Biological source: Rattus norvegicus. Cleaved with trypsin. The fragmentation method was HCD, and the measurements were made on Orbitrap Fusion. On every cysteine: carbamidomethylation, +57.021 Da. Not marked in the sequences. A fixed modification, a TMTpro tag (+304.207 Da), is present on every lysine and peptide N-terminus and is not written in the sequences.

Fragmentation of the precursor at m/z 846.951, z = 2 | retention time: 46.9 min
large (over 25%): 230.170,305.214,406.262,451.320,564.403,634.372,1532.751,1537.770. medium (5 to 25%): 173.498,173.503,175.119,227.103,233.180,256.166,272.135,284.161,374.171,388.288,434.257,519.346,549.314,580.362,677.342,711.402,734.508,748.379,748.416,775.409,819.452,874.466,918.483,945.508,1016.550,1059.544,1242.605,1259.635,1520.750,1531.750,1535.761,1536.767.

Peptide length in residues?
The peptide has 12 residues.

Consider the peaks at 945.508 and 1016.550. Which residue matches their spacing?
They sit 71.042 apart, and that matches alanine (A) (residue mass 71.037).

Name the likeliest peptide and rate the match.
ENEAVAPEFINR (near certain)

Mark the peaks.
[(175.119, "y1"), (272.135, "y2-17"), (305.214, "whole tag"), (374.171, "int. PEF"), (406.262, "a1"), (434.257, "b1"), (549.314, "y4"), (677.342, "b3"), (748.379, "b4"), (775.409, "y6"), (918.483, "b6"), (945.508, "y8"), (1016.550, "y9"), (1242.605, "y11-17"), (1259.635, "y11")]